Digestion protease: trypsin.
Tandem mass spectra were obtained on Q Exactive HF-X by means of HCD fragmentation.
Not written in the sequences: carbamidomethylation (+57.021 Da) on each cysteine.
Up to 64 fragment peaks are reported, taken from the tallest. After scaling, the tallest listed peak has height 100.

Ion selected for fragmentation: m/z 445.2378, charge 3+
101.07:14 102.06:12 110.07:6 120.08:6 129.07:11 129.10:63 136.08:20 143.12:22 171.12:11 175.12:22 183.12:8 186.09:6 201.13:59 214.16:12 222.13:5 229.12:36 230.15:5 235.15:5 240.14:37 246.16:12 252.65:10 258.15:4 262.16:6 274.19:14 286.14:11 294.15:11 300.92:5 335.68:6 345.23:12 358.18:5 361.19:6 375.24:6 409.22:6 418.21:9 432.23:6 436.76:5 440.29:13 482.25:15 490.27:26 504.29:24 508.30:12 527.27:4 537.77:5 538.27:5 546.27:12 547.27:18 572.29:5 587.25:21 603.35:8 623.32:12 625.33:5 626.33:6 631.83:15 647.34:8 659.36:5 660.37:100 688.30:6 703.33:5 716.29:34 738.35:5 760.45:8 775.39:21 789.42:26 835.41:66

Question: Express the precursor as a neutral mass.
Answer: Computed: 1332.692 Da. Method: (m/z − 1.00728) × 3.

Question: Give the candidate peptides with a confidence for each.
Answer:
- AGIEKPDDYVAR - 99%

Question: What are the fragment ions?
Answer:
101.07	a2
102.06	immonium E
129.07	b2
136.08	immonium Y
175.12	y1
214.16	a3
246.16	y2
345.23	y3
418.21	y7++
482.25	y8++
508.30	y4
537.77	y9-H2O++
538.27	y9-H2O++ isotope
623.32	y5
631.83	y11++
738.35	y6
835.41	y7

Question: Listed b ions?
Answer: b2.

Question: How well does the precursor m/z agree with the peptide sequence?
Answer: m/z calculated: 445.2297. Resulting error: +18.1 ppm.